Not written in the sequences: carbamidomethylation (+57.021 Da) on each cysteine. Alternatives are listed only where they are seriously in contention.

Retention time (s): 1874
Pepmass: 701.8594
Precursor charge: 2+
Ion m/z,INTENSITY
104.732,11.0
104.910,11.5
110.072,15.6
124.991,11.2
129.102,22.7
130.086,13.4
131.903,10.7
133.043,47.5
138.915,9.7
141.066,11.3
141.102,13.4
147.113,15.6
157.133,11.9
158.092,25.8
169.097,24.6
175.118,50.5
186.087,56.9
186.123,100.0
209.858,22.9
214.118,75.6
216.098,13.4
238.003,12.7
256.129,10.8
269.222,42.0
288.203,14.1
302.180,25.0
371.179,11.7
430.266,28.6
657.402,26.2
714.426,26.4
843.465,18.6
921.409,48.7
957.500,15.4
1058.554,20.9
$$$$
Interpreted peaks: 175.118 (y1) | 288.203 (y2) | 657.402 (y6) | 714.426 (y7) | 843.465 (y8) | 957.500 (y9) | 1058.554 (y10) | 158.092 (y1-NH3) | 157.133 (a2) | 186.087 (int. GAG) | 133.043 (imm(C(cam)))
First choice: LACTNEGAGQILR [confident, 99%]
Modified residues: only the fixed ones
Molecular formula: C57H99N19O20S
Share of listed intensity explained: 36%
Bond coverage: 7 of 12
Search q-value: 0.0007
Protein match: Uncharacterized protein (PTTT1_LOCUS7165, A0A8J9TEY1)
Species: Phaeodactylum tricornutum
Observed mass: 1401.704 Da

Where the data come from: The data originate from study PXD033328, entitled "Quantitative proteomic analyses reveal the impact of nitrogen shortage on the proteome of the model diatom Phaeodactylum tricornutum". The sample analysed here came from Phaeodactylum tricornutum. Sample conditions: strain: Pt1 CCMP2561; material: cells; time: 7 days. The peptides come from proteins digested with trypsin. These are HCD spectra acquired on Q Exactive HF.